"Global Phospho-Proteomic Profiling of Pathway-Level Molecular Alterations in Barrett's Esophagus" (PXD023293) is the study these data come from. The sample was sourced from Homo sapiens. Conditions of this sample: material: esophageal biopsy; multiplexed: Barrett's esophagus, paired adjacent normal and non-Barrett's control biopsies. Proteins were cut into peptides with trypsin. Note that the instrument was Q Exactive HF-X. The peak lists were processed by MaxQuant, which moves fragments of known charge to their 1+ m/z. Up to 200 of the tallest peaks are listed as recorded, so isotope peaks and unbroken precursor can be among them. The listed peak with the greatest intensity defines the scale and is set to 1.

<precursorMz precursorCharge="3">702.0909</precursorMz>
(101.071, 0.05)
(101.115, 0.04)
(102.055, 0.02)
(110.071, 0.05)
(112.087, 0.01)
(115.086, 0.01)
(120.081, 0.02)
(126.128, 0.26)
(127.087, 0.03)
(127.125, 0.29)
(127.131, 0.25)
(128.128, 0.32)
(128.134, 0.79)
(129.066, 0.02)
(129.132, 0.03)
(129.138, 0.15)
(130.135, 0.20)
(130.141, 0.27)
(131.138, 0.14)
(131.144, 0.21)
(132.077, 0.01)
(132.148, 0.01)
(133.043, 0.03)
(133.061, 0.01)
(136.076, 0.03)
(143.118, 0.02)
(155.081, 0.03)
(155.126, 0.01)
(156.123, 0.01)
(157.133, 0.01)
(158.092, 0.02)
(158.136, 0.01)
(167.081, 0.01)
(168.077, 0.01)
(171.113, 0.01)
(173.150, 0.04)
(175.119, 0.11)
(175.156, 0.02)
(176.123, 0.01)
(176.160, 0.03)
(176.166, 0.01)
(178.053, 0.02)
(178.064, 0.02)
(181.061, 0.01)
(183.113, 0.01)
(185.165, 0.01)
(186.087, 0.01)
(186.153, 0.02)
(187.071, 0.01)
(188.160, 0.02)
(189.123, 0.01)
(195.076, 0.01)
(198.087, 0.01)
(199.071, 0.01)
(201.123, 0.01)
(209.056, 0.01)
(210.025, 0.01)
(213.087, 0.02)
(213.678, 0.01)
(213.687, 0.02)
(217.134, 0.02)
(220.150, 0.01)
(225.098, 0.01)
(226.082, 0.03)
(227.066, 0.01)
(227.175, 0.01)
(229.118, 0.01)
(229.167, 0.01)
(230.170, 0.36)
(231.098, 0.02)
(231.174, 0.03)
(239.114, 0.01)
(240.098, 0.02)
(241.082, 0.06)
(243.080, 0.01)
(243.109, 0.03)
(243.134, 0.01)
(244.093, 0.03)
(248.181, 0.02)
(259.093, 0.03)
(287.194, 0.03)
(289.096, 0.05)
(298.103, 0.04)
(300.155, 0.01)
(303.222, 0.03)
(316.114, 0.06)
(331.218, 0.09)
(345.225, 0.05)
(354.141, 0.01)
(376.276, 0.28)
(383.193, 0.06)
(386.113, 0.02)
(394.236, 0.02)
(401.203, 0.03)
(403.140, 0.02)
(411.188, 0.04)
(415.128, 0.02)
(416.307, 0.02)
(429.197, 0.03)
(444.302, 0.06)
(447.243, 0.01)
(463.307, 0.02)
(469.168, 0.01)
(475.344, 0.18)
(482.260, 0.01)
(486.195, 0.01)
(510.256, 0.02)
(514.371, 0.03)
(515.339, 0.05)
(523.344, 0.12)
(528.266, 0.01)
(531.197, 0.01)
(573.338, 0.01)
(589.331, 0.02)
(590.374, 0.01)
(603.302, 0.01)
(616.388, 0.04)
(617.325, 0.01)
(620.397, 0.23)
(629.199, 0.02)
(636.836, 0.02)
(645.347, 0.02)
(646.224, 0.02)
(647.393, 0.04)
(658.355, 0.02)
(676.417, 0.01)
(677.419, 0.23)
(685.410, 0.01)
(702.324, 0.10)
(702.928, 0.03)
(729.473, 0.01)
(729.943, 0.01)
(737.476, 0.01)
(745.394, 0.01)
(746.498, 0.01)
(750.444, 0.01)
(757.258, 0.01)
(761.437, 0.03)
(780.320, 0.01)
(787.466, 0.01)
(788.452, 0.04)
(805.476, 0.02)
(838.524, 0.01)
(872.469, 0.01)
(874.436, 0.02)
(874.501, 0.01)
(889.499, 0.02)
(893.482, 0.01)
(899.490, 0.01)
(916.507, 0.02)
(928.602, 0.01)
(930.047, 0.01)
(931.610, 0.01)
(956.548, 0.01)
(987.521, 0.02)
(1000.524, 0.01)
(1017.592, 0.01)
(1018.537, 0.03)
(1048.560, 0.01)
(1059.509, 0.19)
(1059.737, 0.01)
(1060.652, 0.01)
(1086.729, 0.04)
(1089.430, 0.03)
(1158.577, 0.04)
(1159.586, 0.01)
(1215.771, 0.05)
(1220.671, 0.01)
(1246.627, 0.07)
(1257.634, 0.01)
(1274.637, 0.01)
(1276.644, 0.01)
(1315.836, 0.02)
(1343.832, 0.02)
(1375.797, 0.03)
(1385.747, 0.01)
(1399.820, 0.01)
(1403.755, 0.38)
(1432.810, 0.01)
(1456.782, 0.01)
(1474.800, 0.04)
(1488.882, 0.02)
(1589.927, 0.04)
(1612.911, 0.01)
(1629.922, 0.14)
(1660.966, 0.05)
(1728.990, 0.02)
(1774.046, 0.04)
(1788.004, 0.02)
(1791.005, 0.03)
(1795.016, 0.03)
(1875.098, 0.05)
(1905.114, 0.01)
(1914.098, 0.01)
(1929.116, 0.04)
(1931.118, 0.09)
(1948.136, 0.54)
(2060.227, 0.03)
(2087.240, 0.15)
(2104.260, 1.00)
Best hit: (tmt)-TLATIK(tmt)EQNGDVK(tmt)
Estimated confidence: firm, 99%
Chemical formula: C84[13C]12H165N20[15N]3O28 | Theoretical neutral mass: 2103.2508 Da | Share of listed intensity explained: 55% | Bond coverage: 12 of 12 | Protein's organism: Homo sapiens
Peak annotations:
* 101.07 = imm. Q
* 102.06 = imm. E
* 126.13 = reporter ion
* 127.13 = reporter ion
* 127.13 = reporter ion
* 128.13 = reporter ion
* 128.13 = reporter ion
* 129.13 = reporter ion
* 129.14 = reporter ion
* 130.14 = reporter ion
* 130.14 = reporter ion
* 131.14 = reporter ion
* 131.14 = reporter ion
* 132.15 = reporter ion isotope
* 230.17 = whole tag
* 231.17 = whole tag isotope
* 303.22 = a1
* 331.22 = b1
* 376.28 = y1
* 416.31 = a2
* 444.30 = b2
* 475.34 = y2
* 515.34 = b3
* 590.37 = y3
* 616.39 = b4
* 647.39 = y4
* 729.47 = b5
* 761.44 = y5
* 872.47 = y6-NH3
* 889.50 = y6
* 1000.52 = y7-H2O
* 1018.54 = y7
* 1086.73 = b6
* 1215.77 = b7
* 1315.84 = a8
* 1343.83 = b8
* 1375.80 = y8
* 1488.88 = y9
* 1589.93 = y10
* 1629.92 = b11
* 1660.97 = y11
* 1728.99 = b12
* 1774.05 = y12
* 2104.26 = precursor